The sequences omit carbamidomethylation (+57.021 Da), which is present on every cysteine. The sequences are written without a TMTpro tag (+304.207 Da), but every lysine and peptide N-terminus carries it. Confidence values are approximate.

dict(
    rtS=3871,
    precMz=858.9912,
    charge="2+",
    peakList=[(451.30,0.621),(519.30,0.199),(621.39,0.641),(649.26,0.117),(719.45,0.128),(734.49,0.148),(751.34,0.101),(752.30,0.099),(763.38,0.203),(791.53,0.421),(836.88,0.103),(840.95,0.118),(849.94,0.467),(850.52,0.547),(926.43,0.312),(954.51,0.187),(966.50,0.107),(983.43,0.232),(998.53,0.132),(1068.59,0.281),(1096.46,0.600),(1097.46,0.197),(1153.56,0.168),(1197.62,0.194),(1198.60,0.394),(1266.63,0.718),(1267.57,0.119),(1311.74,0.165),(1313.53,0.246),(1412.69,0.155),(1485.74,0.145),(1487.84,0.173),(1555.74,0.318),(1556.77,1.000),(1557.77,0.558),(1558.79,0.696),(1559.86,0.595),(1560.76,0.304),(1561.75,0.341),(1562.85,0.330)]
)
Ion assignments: [(451.30, "y1+ +K"), (621.39, "y3+ +GI"), (734.49, "y4+ +I"), (791.53, "y5+ +G"), (954.51, "y6+ +Y"), (1068.59, "y7+ +N"), (1197.62, "y8+ +E"), (1311.74, "y9+ +N"), (649.26, "b3+ +TNE"), (763.38, "b4+ +N"), (926.43, "b5+ +Y"), (983.43, "b6+ +G"), (1096.46, "b7+ +I"), (1153.56, "b8+ +G"), (1266.63, "b9+ +I"), (966.50, "b6-NH3+"), (849.94, "precursor-H2O++"), (1097.46, "b7+ isotope"), (1267.57, "b9+ isotope")]
ID: TNENYGIGIK
Reliability: high, 99%
Elemental formula: C64[13C]14H127N15[15N]4O23 | Calculated monoisotopic mass: 1715.9703 Da | Mass error: -1.4 ppm | Share of listed intensity explained: 47% | Organism: Streptomyces formicae | Observed mass: 1715.968 Da | Specificity: one end was not made by the enzyme

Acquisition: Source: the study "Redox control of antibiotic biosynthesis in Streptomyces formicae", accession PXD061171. Biological source: Streptomyces formicae. Sample details: material: whole-cell biomass; medium: SFM agar; time: 5 days growth. Protein digestion was performed with trypsin. Fragmentation by CID; spectra measured on Orbitrap Eclipse. Fragment m/z values are accurate only to about 0.5.